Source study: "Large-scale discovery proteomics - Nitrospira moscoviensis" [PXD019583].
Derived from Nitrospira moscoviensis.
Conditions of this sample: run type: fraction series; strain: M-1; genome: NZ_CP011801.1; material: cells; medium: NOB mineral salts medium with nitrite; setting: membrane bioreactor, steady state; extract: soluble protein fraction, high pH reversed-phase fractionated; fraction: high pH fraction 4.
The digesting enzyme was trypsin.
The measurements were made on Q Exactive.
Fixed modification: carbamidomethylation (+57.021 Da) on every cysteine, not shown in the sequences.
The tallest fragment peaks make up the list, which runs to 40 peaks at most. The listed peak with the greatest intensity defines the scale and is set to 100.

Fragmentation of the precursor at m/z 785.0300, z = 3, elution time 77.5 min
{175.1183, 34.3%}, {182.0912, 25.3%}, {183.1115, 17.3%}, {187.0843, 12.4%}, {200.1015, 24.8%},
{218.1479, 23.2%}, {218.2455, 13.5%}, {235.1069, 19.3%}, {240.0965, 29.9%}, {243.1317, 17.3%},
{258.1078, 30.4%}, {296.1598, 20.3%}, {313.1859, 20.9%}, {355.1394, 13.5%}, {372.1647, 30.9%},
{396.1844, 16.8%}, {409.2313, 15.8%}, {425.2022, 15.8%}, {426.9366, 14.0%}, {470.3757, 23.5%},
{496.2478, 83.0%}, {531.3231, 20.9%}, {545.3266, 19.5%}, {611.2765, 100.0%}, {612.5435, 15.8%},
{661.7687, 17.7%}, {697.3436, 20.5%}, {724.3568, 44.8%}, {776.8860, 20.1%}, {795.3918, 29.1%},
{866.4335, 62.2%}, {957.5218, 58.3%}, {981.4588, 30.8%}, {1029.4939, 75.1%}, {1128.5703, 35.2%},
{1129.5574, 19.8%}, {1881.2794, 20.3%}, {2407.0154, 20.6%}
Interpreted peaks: 175.1183 -> y_1 +R, 496.2478 -> y_4 +GTY, 611.2765 -> y_5 +N(+0.98), 724.3568 -> y_6 +L, 795.3918 -> y_7 +A, 866.4335 -> y_8 +A, 981.4588 -> y_9 +D, 258.1078 -> b_2 +EQ, 425.2022 -> y_8-NH3++, 240.0965 -> b_2-H2O, 396.1844 -> b_4-H2O
Putative peptide: EQVGWHYTNSGIDAALN(+0.98)GTYR
Confidence: 90%
Runners-up: none close
Modified residues: deamidation on N17 | Calculated monoisotopic mass: 2352.0771 Da | Protein: Putative Nitrite oxidoreductase, alpha subunit (NITMOv2_4028, A0A0K2GIJ0) | Residues: 448-468